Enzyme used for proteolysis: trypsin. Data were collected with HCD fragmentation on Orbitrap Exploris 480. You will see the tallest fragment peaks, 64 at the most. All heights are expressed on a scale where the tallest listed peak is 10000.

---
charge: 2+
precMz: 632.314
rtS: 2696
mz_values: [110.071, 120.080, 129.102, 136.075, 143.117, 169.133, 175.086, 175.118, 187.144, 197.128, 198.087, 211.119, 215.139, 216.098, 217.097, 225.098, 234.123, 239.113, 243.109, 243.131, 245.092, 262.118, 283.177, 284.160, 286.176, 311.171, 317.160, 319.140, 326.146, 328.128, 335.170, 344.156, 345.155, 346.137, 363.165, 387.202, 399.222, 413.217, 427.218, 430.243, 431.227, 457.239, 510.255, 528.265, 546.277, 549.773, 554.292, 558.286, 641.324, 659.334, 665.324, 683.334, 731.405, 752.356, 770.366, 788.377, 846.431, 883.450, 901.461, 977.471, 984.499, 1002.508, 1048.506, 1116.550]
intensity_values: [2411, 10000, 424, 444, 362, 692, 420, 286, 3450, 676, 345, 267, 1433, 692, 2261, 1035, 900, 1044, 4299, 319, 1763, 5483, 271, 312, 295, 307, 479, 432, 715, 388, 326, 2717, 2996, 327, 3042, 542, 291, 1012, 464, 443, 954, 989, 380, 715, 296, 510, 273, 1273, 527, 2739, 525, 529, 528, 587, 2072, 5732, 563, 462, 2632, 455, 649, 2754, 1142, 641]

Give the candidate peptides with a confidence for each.
FNTIETTLTHS
Probability correct: 0.99

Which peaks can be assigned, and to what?
F immonium at 120.080, y7 at 788.377, b2 at 262.118, y2 at 243.109, internal-TI-CO at 187.144, b3 at 363.165, b3-H2O at 345.155, y9 at 1002.508, y6 at 659.334, y3 at 344.156, y8 at 901.461, H immonium at 110.071, y7-H2O at 770.366, b2-NH3 at 245.092, internal-TI at 215.139, y5 at 558.286, internal-TH at 239.113, y2-H2O at 225.098, y4 at 457.239, a2 at 234.123, y3-H2O at 326.146, internal-NT at 216.098, internal-TI-H2O at 197.128, y9-H2O at 984.499, y10 at 1116.550, y6-H2O at 641.324, y10-H2O++ at 549.773, y8-H2O at 883.450, internal-NT-H2O at 198.087, b3-NH3 at 346.137, a3 at 335.170, internal-IE at 243.131, internal-TH-CO at 211.119

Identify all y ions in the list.
y2, y3, y4, y5, y6, y7, y8, y9 and y10.

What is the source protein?
Cruciferin BnC1 (BnC1, P33523, Brassica napus), residues 466 to 476; the same sequence is also encoded elsewhere (other genes: 14).

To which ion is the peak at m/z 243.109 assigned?
At m/z 243.109: y2, corresponding to the last 2 residues (HS), charge 1+.

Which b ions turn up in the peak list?
b2 and b3.